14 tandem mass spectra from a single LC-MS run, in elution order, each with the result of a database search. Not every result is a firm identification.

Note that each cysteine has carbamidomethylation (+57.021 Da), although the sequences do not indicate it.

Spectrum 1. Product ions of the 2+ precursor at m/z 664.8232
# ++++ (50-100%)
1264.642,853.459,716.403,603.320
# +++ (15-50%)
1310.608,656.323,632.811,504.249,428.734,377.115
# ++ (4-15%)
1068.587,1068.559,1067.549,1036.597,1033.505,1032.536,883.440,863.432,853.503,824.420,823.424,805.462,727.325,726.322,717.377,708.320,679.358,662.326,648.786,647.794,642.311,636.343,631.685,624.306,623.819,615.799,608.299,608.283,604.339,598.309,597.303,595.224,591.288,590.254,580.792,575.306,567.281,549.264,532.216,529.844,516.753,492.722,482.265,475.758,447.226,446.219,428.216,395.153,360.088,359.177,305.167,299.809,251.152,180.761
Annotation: 360.088: b(3)-NH3, 377.115: b(3), 504.249: y(4), 595.224: b(5)-H2O, 603.320: y(5), 662.326: b(6)-CH4SO, 708.320: b(6)-H2O, 716.403: y(6), 726.322: b(6), 853.459: y(7), 1067.549: y(9), 1068.559: y(9) M+1
Interpretation: NM[Oxidation]DVHLVQNSR (99%)
Monoisotopic mass: 1327.6303 Da | Precursor mass error: +1.2 ppm | Order not fixed by the main ion series: N1-M2, Q8-R11

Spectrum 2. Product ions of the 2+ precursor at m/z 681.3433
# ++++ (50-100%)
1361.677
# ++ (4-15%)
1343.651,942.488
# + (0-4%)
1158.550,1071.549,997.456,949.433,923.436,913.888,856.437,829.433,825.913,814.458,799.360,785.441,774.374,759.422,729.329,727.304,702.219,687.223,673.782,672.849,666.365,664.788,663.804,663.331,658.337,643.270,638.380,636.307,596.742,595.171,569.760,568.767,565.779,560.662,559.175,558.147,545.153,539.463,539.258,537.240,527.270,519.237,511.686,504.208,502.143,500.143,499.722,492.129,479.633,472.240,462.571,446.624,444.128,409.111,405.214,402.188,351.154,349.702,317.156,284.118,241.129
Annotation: 405.214: y(7)^2+, 527.270: b(9)-H2O^2+, 539.258: y(10)^2+, 666.365: b(6), 942.488: b(8), 1158.550: b(10), 1361.677: prec
Interpretation: QRPNGIFEESGK (90%)
Monoisotopic mass: 1360.6735 Da | Precursor mass error: -1.1 ppm | Order not fixed by the main ion series: Q1-R2, P3-G5, F7-E8, E9-S10, G11-K12

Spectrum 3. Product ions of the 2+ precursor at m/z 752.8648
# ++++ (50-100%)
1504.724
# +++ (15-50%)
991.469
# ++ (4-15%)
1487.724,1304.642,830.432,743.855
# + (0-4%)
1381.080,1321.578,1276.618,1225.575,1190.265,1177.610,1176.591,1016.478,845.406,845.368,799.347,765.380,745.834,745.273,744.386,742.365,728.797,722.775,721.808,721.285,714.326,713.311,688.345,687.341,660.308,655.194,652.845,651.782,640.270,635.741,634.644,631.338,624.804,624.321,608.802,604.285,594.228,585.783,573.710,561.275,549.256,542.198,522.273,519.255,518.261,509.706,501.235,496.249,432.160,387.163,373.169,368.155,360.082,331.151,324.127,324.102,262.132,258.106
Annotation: 258.106: b(3), 368.155: b(5)-H2O, 373.169: y(3)-H2O, 496.249: y(8)^2+, 549.256: b(11)-NH3^2+, 624.321: y(11)^2+, 688.345: y(13)^2+, 743.855: prec-H2O^2+, 765.380: y(6), 991.469: y(8), 1176.591: y(10), 1225.575: b(12)-H2O, 1304.642: y(12), 1504.724: prec
Interpretation: EAGAGKPEFQVEDK (90%)
Monoisotopic mass: 1503.7205 Da | Precursor mass error: -3.6 ppm | Order not fixed by the main ion series: G5-K6, P7-E8, F9-K14

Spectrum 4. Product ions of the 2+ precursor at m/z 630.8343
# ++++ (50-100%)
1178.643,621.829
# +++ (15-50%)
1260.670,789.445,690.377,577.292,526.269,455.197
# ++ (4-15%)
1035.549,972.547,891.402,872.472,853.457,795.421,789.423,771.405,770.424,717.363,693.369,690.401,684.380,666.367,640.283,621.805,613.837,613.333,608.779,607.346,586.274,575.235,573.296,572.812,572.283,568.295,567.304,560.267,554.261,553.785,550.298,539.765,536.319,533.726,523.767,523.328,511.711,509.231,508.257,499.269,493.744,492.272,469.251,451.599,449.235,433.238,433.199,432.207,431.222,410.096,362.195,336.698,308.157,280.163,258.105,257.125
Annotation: 308.157: b(3)-NH3, 431.222: y(4)-H2O, 432.207: y(4)-NH3, 449.235: y(4), 455.197: b(4)-NH3, 554.261: b(5)-NH3, 560.267: y(5)-NH3, 577.292: y(5), 621.829: prec-H2O^2+, 666.367: b(6)-H2O, 684.380: b(6), 690.377: y(6), 789.445: y(7), 1035.549: y(9)
Interpretation: QPVM[Oxidation]VLQSNTK (99%)
Monoisotopic mass: 1259.6544 Da | Precursor mass error: -0.3 ppm | Order not fixed by the main ion series: Q1-P2, V3-M4, S8-K11

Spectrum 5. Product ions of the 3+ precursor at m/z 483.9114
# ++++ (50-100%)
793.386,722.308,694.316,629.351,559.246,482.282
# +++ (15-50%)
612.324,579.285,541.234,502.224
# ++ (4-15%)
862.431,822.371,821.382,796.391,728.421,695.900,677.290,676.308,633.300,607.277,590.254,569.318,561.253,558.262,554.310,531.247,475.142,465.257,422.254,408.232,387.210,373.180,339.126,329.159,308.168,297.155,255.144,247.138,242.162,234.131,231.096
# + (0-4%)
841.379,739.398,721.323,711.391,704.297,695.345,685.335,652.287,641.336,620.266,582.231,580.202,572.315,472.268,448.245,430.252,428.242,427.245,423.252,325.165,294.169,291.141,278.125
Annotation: 231.096: internal TE, 294.169: y(2)-H2O, 373.180: b(3), 408.232: y(3)-NH3, 465.257: y(4)-NH3, 482.282: y(4), 502.224: b(4), 531.247: a(5), 541.234: b(5)-H2O, 559.246: b(5), 612.324: y(5)-NH3, 629.351: y(5), 694.316: a(6), 704.297: b(6)-H2O, 711.391: y(6)-NH3, 722.308: b(6), 728.421: y(6), 793.386: a(7), 821.382: b(7)
Interpretation: DRTEGYVFGLHR (99%)
Monoisotopic mass: 1448.7161 Da | Precursor mass error: -2.5 ppm | Order not fixed by the main ion series: D1-T3, G9-R12

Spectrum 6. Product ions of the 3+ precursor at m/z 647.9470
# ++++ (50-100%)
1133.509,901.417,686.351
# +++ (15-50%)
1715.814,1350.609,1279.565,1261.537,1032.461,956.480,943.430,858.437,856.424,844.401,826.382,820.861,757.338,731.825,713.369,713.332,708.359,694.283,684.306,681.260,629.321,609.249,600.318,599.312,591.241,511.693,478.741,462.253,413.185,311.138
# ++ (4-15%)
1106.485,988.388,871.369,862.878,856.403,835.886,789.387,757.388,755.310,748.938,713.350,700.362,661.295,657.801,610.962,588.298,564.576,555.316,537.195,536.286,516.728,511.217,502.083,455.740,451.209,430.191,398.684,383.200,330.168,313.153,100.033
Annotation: 451.209: y(8)^2+, 462.253: y(4), 516.728: y(9)^2+, 599.312: y(5), 684.306: y(12)^2+, 713.350: y(6), 820.861: y(15)^2+, 826.382: y(7)-H2O, 844.401: y(7), 862.878: y(16)-NH3^2+, 871.369: y(16)^2+, 901.417: y(8), 1032.461: y(9), 1133.509: y(10), 1350.609: y(12)-NH3
Interpretation: AETGSESFTMGMNHLSDK (99%)
Monoisotopic mass: 1940.8244 Da | Precursor mass error: -2.7 ppm | Protein: Cystein proteinase inhibitor protein salarin (salarin, Q70SU8) | Order not fixed by the main ion series: A1-E2, G4-E6, S7-F8, L15-K18

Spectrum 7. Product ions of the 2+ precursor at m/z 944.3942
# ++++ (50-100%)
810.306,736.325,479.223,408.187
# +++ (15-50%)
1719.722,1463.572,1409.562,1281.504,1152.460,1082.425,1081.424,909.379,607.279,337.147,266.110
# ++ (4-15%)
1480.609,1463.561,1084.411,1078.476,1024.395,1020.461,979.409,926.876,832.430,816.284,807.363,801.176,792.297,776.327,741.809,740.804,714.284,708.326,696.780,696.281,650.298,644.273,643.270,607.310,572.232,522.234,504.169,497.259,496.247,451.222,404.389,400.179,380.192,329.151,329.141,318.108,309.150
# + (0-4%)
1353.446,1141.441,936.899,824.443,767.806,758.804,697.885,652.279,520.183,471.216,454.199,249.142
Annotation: 266.110: b(3), 337.147: b(4), 380.192: a(5), 400.179: internal AAQE, 408.187: b(5), 479.223: b(6), 607.279: b(7), 696.281: y(12)-H2O^2+, 696.780: y(12)-NH3^2+, 708.326: a(8), 736.325: b(8), 740.804: y(13)^2+, 767.806: y(14)-NH3^2+, 776.327: y(14)^2+, 792.297: y(6)-H2O, 807.363: b(9), 810.306: y(6), 909.379: y(7), 979.409: b(11), 1024.395: y(8), 1078.476: b(12), 1081.424: y(9), 1082.425: y(9) M+1, 1152.460: y(10), 1281.504: y(11), 1409.562: y(12), 1463.572: y(13)-NH3, 1480.609: y(13), 1719.722: y(16)
Interpretation: [Gln->pyro-Glu]-QGPAAAQEAGDVCEDCVK (99%)
Monoisotopic mass: 1886.7775 Da | Precursor mass error: -1.9 ppm | Order not fixed by the main ion series: Q1-G2, C13-K18

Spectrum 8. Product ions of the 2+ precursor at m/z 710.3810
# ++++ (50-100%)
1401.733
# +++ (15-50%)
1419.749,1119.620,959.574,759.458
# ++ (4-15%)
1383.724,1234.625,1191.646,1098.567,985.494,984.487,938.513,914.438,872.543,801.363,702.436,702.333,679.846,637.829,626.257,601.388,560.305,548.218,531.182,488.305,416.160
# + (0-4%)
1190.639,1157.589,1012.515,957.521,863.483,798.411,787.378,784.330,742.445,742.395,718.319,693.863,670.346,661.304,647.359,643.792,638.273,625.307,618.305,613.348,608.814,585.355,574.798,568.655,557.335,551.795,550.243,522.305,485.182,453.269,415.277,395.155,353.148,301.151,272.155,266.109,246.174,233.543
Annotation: 301.151: b(3), 488.305: y(4), 531.182: b(5)-NH3, 548.218: b(5), 551.795: y(10)-NH3^2+, 560.305: y(10)^2+, 601.388: y(5), 637.829: y(12)-NH3^2+, 661.304: b(6), 702.436: y(6), 718.319: b(7), 742.445: y(7)-NH3, 759.458: y(7), 801.363: b(8)-H2O, 872.543: y(8), 914.438: b(9)-H2O, 959.574: y(9), 1119.620: y(10), 1190.639: y(11), 1419.749: prec
Interpretation: QTACSLGTLLEVK (99%)
Monoisotopic mass: 1418.7439 Da | Precursor mass error: +2.5 ppm | Order not fixed by the main ion series: Q1-T2, L10-K13

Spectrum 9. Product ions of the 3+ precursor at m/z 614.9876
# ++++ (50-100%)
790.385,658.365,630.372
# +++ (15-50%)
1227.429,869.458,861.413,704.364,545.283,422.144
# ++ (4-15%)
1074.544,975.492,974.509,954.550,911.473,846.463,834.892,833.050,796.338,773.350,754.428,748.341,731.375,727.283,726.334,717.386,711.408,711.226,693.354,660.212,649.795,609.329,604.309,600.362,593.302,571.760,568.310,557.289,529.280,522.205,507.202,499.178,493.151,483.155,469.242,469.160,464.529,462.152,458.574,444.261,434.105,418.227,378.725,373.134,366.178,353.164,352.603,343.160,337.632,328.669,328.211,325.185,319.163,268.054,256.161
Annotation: 325.185: internal IPN, 366.178: internal IHD, 545.283: b(5), 593.302: y(10)^2+, 630.372: a(6), 658.365: b(6), 773.350: y(6)-NH3, 790.385: y(6), 861.413: y(7), 869.458: b(8), 974.509: y(8)
Interpretation: RFPSGIPNLASYIHDR (90%)
Monoisotopic mass: 1841.9537 Da | Precursor mass error: -6.9 ppm | Order not fixed by the main ion series: R1-G5, P7-N8, S11-R16

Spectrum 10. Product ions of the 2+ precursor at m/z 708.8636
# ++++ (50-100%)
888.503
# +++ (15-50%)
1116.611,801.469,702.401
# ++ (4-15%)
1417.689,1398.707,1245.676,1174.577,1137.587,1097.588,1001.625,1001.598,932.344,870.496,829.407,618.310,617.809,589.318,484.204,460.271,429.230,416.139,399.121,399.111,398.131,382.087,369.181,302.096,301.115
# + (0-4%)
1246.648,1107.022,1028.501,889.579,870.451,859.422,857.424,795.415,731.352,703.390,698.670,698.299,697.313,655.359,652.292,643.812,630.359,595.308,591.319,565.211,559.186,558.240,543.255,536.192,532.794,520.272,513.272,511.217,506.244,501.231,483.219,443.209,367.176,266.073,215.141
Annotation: 301.115: b(3), 302.096: internal GED, 398.131: b(4)-H2O, 399.111: b(4)-NH3, 416.139: b(4), 429.230: internal SVLE, 443.209: internal LEAE, 460.271: y(4), 511.217: b(5)-H2O, 589.318: y(5), 697.313: b(7)-H2O, 698.299: b(7)-NH3, 702.401: y(6), 801.469: y(7), 870.496: y(8)-H2O, 888.503: y(8), 1001.598: y(9), 1116.611: y(10)
Interpretation: NGEDISVLEAELK (99%)
Monoisotopic mass: 1415.7144 Da | Precursor mass error: -1.2 ppm | Order not fixed by the main ion series: N1-E3, A10-K13

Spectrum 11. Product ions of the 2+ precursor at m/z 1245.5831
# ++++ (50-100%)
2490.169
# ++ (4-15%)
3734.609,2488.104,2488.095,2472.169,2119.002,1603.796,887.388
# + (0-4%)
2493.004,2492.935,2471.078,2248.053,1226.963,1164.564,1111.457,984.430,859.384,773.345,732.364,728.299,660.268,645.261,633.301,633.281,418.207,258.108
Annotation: 258.108: internal EGA, 418.207: y(3), 633.301: y(5), 660.268: b(6), 732.364: y(6), 773.345: b(7), 887.388: b(8), 984.430: b(9), 1603.796: y(14), 2119.002: y(19), 2248.053: y(20), 2490.169: prec
Interpretation: EIEGACINPPVM[Oxidation]NGFIVQSNER (90%)
Monoisotopic mass: 2489.1679 Da | Precursor mass error: -6.5 ppm | Order not fixed by the main ion series: E1-I2, G4-C6, P10-I16, Q18-S19, N20-R22

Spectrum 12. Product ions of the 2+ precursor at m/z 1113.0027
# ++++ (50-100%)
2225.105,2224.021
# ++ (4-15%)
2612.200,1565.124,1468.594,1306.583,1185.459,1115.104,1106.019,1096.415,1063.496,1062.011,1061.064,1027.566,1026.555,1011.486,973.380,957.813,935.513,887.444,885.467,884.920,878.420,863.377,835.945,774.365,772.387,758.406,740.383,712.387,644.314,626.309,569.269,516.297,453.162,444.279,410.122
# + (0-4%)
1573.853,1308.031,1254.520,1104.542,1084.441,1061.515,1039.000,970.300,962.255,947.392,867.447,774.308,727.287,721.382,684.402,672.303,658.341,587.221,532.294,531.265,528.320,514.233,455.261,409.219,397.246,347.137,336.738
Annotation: 569.269: y(4), 626.309: b(6)-H2O, 644.314: b(6), 740.383: b(7)-NH3, 867.447: b(9)-H2O, 885.467: b(9), 1468.594: y(13)
Interpretation: VNDTTILGASGDYADYQYMK (60%) or another sequence or form (40%)

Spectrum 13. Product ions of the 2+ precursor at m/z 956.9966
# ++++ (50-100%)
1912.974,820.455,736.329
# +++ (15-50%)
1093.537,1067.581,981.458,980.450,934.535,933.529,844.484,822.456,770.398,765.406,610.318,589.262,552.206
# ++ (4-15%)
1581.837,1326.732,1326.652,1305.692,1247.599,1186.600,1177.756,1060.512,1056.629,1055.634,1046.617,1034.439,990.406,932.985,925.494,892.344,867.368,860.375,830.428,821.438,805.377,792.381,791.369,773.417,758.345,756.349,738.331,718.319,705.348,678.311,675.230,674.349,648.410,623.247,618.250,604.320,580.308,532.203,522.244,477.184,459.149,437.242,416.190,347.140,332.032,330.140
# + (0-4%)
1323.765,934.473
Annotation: 552.206: internal M[Oxidation]QEF, 589.262: b(5), 610.318: y(6), 718.319: b(6)-H2O, 736.329: b(6), 820.455: y(8), 867.368: b(7), 933.529: y(9), 934.535: y(9) M+1, 980.450: b(8), 1046.617: y(10), 1093.537: b(9), 1581.837: y(14), 1912.974: prec
Interpretation: LAM[Oxidation]QEFMILPIGASTFK (90%)
Monoisotopic mass: 1911.9838 Da | Precursor mass error: -2.7 ppm | Order not fixed by the main ion series: L1-M3, Q4-E5, P10-I11, G12-K17

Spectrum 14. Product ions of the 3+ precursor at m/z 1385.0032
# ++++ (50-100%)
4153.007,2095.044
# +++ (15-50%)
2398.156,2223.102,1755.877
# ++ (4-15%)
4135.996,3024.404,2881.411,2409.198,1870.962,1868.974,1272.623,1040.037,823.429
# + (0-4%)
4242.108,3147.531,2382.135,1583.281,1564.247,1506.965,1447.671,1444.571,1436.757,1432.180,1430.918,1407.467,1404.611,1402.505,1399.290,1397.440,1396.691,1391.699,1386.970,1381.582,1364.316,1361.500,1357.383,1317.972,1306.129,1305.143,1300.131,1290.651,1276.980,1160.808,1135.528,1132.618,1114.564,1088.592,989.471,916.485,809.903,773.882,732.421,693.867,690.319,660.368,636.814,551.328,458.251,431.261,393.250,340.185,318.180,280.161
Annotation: 318.180: b(3), 340.185: internal PEL, 431.261: b(4), 636.814: y(12)^2+, 660.368: b(7), 690.319: y(6), 916.485: b(9), 989.471: y(9), 1272.623: y(12), 1290.651: b(12), 1432.180: y(26)^2+, 1755.877: y(16), 1868.974: y(17), 2095.044: y(19), 2223.102: y(20), 2398.156: b(22), 2409.198: y(21), 2881.411: b(26), 3147.531: b(29)-NH3, 4153.007: prec
Interpretation: GFLLTGAQQLTCGPDGQWQPELPLCLPSVGEITCNAPK (90%)
Monoisotopic mass: 4152.0119 Da | Precursor mass error: -5.8 ppm | Protein: Complement receptor type 2 isoform X1 (si:ch73-217n20.1, A0A1S3LKC3) | Order not fixed by the main ion series: G1-L3, T5-A7, L10-C12, G13-Q17, P20-E21, P23-L26, P27-V29, G30-I32, T33-K38

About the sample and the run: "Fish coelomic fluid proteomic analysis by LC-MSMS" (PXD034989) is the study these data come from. Whole fluids stacked on NuPAGE gel and in-gel trypsin digested; HPLC fractions digested in solution. nanoLC on Aurora C18 column with 120 min (fluids) or 40 min (fractions) gradient, timsTOF Pro PASEF DDA. Digestion enzyme: trypsin. Spectra from timsTOF Pro.